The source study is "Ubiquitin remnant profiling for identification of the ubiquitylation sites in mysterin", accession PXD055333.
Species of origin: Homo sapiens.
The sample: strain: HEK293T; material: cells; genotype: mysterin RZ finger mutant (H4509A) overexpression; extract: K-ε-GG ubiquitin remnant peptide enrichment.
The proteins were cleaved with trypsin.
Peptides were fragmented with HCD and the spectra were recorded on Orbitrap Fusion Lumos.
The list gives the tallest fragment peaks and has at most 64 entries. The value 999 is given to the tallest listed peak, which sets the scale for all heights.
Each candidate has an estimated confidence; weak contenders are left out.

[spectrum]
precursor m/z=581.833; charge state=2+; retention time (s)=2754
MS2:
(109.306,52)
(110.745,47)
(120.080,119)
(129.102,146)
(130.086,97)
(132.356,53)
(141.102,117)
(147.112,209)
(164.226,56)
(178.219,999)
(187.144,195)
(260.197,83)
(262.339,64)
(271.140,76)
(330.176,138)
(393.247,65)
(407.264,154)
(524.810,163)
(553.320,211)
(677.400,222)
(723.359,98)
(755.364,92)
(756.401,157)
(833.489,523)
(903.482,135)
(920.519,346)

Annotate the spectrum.
147.112	y1
260.197	y2
407.264	y3
677.400	y6
833.489	y8
920.519	y9
330.176	b2
756.401	b7
903.482	b8
129.102	y1-H2O
130.086	y1-NH3
271.140	int. VGN
120.080	imm. F

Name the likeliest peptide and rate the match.
#1 K(gg)SGVGNVFIK (confidence 0.99)

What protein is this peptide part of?
Polyadenylate-binding protein 1-like 2 (PABPC1L2A, Q5JQF8), residues 86 to 95 (shared; other genes: 1).

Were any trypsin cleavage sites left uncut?
No, none.

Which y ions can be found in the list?
y1, y2, y3, y6, y8 and y9.